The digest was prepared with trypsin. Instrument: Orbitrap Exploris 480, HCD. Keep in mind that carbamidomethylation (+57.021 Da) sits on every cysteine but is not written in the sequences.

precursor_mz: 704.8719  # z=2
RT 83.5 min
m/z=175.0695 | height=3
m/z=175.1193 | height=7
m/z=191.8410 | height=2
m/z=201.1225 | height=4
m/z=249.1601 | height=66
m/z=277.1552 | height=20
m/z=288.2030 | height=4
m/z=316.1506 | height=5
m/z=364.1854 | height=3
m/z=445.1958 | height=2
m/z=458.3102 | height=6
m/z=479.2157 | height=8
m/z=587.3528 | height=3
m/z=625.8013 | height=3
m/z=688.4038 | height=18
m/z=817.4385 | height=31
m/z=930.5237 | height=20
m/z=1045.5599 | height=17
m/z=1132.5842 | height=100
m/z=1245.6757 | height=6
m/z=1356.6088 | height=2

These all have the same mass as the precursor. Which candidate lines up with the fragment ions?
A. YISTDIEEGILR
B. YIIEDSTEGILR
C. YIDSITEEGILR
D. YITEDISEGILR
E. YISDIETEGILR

YISDIETEGILR, candidate E. A count of matched b and y ions gives 9 for A, 8 for B, 10 for C, 7 for D and 13 for E.

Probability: 0.99
Fragment ions:
y1: 175.1193
y2: 288.2030
y4: 458.3102
y5: 587.3528
y6: 688.4038
y7: 817.4385
y8: 930.5237
y9: 1045.5599
y10: 1132.5842
y11: 1245.6757
b2: 277.1552
b3: 364.1854
b4: 479.2157
a2: 249.1601
internal IS: 201.1225
internal ISD: 316.1506
internal SDIE: 445.1958